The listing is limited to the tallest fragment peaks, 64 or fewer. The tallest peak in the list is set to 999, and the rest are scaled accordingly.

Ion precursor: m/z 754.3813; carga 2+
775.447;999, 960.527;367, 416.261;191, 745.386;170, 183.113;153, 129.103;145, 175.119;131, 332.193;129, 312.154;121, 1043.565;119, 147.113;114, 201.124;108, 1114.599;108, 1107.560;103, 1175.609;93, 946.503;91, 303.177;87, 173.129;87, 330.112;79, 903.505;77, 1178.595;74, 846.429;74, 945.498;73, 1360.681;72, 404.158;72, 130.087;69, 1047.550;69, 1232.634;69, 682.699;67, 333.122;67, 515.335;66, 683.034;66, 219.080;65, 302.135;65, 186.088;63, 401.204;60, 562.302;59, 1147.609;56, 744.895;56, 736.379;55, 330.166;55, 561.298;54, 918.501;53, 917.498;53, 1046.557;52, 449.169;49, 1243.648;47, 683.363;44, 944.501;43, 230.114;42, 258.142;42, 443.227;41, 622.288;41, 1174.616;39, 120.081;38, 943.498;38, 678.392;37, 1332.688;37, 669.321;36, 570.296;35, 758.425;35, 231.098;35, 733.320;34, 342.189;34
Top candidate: VTEAM[+15.9949]GQPYVLQR
Estimated probability: 99%
Also possible: none close
PTMs: oxidation on M5; Elemental formula: C65H106N18O21S; Calculated mass: 1506.7501 Da; Intensity explained: 62%; Bonds covered: 11 of 12; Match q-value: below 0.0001; Protein: Glutathionylspermidine synthase pre-ATP-grasp-like domain-containing protein (FRAAL4656, Q0RGT8); Taxon: Frankia alni
Identified fragments: 175.119: y1+ | 303.177: y2+ | 416.261: y3+ | 515.335: y4+ | 678.392: y5+ | 775.447: y6+ | 903.505: y7+ | 960.527: y8+ | 1107.560: y9+ | 1178.595: y10+ | 201.124: b2+ | 330.166: b3+ | 401.204: b4+ | 733.320: b7+ | 758.425: y6-NH3+ | 943.498: y8-NH3+ | 1043.565: y9-CH4SO+ | 1114.599: y10-CH4SO+ | 1243.648: y11-CH4SO+ | 183.113: b2-H2O+ | 312.154: b3-H2O+ | 669.321: b7-CH4SO+ | 173.129: a2+ | 186.088: int(GQ) | 219.080: int(AM[+15.9949]) | 231.098: int(TE) | 302.135: int(TEA) | 333.122: int(M[+15.9949]GQ) | 404.158: int(AM[+15.9949]GQ) | 449.169: int(TEAM[+15.9949]) | 944.501: y8-NH3+ iso1

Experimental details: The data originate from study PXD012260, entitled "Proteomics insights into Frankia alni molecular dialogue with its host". Organism(s): Frankia alni ACN14a. Recorded for this sample: strain: ACN14a. The protease here was trypsin. The mass spectrometer was Q Exactive.